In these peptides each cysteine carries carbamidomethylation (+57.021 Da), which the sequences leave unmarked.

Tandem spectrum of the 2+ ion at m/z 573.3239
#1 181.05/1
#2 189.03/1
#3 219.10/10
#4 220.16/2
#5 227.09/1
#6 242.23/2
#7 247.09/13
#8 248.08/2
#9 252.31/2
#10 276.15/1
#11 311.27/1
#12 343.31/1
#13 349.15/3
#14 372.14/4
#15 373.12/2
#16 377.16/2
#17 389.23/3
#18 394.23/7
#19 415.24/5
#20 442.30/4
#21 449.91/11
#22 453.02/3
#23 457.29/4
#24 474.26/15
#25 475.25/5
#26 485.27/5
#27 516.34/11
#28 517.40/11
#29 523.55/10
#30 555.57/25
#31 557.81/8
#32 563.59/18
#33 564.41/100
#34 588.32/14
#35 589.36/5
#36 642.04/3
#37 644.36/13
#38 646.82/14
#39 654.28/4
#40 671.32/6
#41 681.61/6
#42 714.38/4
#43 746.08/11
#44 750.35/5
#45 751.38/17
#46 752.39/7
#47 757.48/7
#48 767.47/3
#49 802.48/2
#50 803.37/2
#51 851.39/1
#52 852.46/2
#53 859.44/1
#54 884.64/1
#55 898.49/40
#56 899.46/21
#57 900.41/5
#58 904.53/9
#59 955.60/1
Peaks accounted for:
415.24: y3+
516.34: y4+
644.36: y5+
757.48: y6+
904.53: y7+
453.02: y7++
242.23: b2+
389.23: b3+
372.14: b3-NH3+
485.27: b4-NH3+
714.38: b6-NH3+
474.26: a4+
564.41: p-H2O++
What it could be:
1. QLFLQTYAR[Label:13C(6)] - 99%
Monoisotopic mass: 1144.6336 Da | Matched intensity: 36% | Bond coverage: 5 of 8 | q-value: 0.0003 | Source protein: Coatomer subunit alpha (COPA, P53621) | Taxon: Homo sapiens | Measured neutral mass: 1144.633 Da | Order not shown by the fragments: Q1-L2, Y7-R9

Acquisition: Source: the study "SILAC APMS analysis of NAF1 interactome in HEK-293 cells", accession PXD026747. The analysed material came from Homo sapiens. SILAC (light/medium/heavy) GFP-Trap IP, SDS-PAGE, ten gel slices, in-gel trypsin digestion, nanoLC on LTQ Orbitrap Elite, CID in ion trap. Sample details: strain: Flp-In T-REx 293; material: cells; time: 3 h induction. The proteins had been digested by trypsin. Instrument: LTQ Orbitrap Elite. Expect fragment mass errors of up to 0.5 m/z.